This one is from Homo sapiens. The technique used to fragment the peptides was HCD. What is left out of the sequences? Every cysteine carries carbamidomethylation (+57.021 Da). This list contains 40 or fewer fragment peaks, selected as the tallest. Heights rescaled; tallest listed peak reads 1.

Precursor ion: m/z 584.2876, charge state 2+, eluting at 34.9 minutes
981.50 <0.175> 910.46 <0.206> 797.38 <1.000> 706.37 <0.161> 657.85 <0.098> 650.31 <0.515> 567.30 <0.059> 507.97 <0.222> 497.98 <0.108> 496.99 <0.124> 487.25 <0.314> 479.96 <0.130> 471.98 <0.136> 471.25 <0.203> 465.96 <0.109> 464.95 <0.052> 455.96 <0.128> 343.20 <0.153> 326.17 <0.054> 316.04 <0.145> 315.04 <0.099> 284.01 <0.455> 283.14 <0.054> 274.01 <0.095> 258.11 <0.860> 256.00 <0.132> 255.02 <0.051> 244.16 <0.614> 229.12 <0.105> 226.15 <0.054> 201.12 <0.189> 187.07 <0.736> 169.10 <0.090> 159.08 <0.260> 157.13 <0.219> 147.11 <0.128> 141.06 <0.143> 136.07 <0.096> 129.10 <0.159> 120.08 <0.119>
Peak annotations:
immonium F: 120.08
y1-H2O: 129.10
immonium Y: 136.07
y1: 147.11
a2: 159.08
b2: 187.07
y2-H2O: 226.15
y2: 244.16
b3: 258.11
y5: 487.25
y6: 650.31
y7: 797.38
y8: 910.46
y9: 981.50
Best match: GEAIFYGGEPK (near certain)
Theoretical neutral mass: 1166.5608 Da | Precursor error: -0.1 ppm | Bonds covered: 7 of 10 | Order taken from the database: G1-E2, G7-E9